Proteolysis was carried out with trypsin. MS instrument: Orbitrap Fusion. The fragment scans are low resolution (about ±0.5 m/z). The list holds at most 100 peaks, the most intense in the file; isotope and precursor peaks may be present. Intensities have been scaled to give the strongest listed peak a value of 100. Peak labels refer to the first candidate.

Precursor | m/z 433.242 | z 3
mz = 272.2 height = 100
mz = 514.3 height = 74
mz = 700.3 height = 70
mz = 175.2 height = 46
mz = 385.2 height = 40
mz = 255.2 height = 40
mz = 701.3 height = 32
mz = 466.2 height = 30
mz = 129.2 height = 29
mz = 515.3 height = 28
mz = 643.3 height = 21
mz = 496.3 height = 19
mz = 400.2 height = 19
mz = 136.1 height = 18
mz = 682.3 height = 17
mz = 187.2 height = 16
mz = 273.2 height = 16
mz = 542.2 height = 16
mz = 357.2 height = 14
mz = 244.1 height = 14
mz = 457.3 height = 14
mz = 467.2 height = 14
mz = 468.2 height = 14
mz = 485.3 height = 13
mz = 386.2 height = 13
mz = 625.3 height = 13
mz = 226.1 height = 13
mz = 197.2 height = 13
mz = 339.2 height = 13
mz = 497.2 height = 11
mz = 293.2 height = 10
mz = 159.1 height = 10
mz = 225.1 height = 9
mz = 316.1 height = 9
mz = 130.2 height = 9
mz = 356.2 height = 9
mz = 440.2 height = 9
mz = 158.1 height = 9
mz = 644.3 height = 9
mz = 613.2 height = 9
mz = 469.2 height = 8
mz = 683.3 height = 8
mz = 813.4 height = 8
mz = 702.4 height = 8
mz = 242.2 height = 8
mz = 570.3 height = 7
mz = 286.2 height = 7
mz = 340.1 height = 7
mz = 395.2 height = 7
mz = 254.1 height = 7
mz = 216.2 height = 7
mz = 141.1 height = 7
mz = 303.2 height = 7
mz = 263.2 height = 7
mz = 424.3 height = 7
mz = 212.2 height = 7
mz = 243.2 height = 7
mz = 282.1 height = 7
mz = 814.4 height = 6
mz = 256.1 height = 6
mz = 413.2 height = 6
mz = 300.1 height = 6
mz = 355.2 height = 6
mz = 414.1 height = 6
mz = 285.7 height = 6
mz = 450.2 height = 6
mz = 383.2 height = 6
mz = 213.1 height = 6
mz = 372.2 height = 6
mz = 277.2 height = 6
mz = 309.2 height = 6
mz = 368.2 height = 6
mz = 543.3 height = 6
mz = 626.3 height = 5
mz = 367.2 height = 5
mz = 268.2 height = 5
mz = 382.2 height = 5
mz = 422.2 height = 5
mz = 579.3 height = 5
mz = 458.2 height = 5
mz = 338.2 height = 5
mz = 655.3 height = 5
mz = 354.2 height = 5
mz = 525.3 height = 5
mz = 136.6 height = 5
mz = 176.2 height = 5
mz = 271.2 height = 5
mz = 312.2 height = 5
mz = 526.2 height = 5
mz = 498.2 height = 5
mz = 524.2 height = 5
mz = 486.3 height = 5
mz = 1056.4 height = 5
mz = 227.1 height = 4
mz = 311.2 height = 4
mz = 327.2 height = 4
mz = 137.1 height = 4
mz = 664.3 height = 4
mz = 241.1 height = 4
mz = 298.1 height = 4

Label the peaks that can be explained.
175.2 -> y1 +R, 272.2 -> y2 +P, 385.2 -> y3 +I, 514.3 -> y4 +E, 643.3 -> y5 +E, 700.3 -> y6 +G, 813.4 -> y7 +L, 1056.4 -> y9 +NE, 242.2 -> b2 +LK, 356.2 -> b3 +N, 485.3 -> b4 +E, 655.3 -> b6 +LG, 254.1 -> y2-H2O, 255.2 -> y2-NH3, 367.2 -> y3-H2O, 368.2 -> y3-NH3, 496.3 -> y4-H2O, 625.3 -> y5-H2O, 682.3 -> y6-H2O, 225.1 -> b2-NH3, 338.2 -> b3-H2O, 339.2 -> b3-NH3, 457.3 -> b8 2+ or a4, 386.2 -> y3 M+1, 486.3 -> b4 M+1, 515.3 -> y4 M+1, 644.3 -> y5 M+1, 683.3 -> y6-H2O M+1, 701.3 -> y6 M+1

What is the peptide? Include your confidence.
LKNELGEEIPR (prob. 0.99)

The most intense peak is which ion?
That's y2 at m/z 272.2, in other words the last 2 residues (PR), charge 1+.

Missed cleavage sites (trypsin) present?
The number of missed sites is 1: after K2.